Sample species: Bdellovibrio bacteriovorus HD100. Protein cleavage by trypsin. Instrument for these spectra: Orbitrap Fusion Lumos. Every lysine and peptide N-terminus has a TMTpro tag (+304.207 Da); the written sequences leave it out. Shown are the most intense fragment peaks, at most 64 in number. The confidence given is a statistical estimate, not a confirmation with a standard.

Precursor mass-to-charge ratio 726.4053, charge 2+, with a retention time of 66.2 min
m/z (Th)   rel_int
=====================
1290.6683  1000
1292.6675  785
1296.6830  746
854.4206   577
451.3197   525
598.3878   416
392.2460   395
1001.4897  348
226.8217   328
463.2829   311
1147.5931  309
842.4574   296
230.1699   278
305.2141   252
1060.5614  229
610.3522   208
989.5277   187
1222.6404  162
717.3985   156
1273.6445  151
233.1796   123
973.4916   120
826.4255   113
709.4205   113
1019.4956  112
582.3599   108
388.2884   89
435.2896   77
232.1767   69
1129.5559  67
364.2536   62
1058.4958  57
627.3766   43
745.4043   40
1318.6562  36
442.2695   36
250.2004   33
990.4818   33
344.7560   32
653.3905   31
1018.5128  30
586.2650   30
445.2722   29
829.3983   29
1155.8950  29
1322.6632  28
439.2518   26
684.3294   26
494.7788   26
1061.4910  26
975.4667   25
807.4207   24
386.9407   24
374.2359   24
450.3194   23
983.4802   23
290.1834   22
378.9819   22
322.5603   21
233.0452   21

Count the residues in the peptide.
7 residues in total.

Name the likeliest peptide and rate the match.
SAFDEFK
How sure: very strong
Alternative assignments: none

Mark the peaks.
whole tag 305.2141; a1 364.2536; b1 392.2460; a2 435.2896; b2-H2O 445.2722; y1 451.3197; b2 463.2829; a3 582.3599; y2 598.3878; b3 610.3522; y3-H2O 709.4205; parent-H2O++ 717.3985; a5 826.4255; y4 842.4574; b5 854.4206; a6 973.4916; b6-H2O 983.4802; y5 989.5277; b6 1001.4897; y6 1060.5614